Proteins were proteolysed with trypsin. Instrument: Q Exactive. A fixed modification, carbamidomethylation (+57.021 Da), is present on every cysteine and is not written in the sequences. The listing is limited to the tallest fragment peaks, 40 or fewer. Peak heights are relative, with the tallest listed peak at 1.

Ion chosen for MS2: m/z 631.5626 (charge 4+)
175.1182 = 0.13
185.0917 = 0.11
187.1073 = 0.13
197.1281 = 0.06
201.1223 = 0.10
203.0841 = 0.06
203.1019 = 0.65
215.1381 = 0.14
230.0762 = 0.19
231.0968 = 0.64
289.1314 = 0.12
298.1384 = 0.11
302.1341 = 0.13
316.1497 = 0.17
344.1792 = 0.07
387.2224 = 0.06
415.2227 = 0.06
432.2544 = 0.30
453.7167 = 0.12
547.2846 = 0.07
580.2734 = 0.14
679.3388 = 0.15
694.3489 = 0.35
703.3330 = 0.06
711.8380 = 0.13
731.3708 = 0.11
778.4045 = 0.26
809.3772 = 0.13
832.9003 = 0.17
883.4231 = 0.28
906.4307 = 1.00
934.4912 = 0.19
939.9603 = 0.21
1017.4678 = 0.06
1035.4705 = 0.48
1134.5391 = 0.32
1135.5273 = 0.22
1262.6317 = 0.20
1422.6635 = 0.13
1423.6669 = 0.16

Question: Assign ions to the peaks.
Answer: 175.1182 [y1] | 197.1281 [internal LT-H2O] | 201.1223 [internal LS] | 203.1019 [a2] | 215.1381 [internal LT] | 231.0968 [b2] | 289.1314 [internal CK] | 298.1384 [internal LSD-H2O] | 302.1341 [internal SDV] | 316.1497 [internal LSD] | 344.1792 [b3] | 432.2544 [y3] | 453.7167 [y7++] | 547.2846 [y4] | 694.3489 [y5] | 711.8380 [y11++] | 809.3772 [y6] | 832.9003 [y13++] | 883.4231 [y14++] | 906.4307 [y7] | 939.9603 [y15++] | 1017.4678 [y8-H2O] | 1035.4705 [y8] | 1134.5391 [y9] | 1262.6317 [y10] | 1422.6635 [y11] | 1423.6669 [y11 isotope]

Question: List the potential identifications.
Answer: TELSDVLTEICKVEPDFDKER
Conf.: firm

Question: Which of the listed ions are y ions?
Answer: y1, y3, y4, y5, y6, y7, y8, y9, y10, y11, y13, y14 and y15.

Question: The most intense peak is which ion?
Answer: Ion y7 is the peak at m/z 906.4307: the last 7 residues (PDFDKER), charge 1+.